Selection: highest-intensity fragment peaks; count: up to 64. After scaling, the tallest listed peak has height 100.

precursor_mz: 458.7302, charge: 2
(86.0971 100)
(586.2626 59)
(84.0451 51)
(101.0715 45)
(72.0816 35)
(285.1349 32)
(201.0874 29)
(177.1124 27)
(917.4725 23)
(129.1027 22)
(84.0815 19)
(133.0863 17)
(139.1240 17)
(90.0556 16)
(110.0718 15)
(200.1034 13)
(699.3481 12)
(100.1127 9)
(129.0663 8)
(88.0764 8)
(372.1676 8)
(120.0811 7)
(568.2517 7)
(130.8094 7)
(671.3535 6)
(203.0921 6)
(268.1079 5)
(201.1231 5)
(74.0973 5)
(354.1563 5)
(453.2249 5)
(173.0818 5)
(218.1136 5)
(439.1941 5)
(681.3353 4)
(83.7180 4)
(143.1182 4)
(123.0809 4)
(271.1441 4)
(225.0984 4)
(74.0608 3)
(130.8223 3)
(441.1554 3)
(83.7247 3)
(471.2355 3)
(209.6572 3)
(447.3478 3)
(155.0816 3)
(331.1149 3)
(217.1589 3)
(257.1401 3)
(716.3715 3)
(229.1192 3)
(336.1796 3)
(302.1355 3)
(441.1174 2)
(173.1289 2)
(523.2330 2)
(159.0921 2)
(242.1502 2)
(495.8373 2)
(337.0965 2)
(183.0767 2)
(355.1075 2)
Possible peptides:
  FHSVDIQA, 99%
Mods: none; Molecular formula: C41H61N11O13; Monoisotopic mass: 915.4450 Da; Mass error: +0.9 ppm; Intensity explained: 66%; Bonds covered: 6 of 7; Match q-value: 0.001; Precursor neutral mass: 915.446 Da
Labelled peaks:
72.0816  immonium V
84.0451  immonium Q-NH3
86.0971  immonium L/I
90.0556  y1
101.0715  immonium Q
110.0718  immonium H
120.0811  immonium F
200.1034  y2-H2O
201.0874  y2-NH3
201.1231  int DI-CO
218.1136  y2
225.0984  int HS
229.1192  int DI
242.1502  int IQ
257.1401  a2
285.1349  b2
302.1355  int SVD
354.1563  b3-H2O
372.1676  b3
439.1941  int HSVD
453.2249  b4-H2O
471.2355  b4
568.2517  b5-H2O
586.2626  b5
671.3535  a6
681.3353  b6-H2O
699.3481  b6

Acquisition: This sample is of Homo sapiens origin. Conditions of this sample: material: leukemic blasts; clinical group: acute myeloid leukemia; extract: MHC class I peptides. Protease treatment was omitted before the peptides were measured. Mass spectrometer: Q Exactive HF.